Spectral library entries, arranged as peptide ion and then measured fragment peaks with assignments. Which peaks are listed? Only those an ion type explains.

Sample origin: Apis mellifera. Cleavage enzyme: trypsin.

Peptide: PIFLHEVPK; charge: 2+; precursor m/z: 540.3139
70.067 999 imm P
120.082 167 imm F
130.087 162 y1-NH3
147.108 392 y1
183.149 911 a2
211.139 467 b2
226.151 145 y2-H2O
244.157 639 y2
343.230 129 y3
358.202 178 b3
398.220 365 internal FLH
472.272 132 y4
527.262 730 internal FLHE
528.275 154 internal FLHE iso1
608.335 176 b5
737.404 392 b6
836.482 132 b7
869.504 277 y7
982.597 178 y8
Confidence: very strong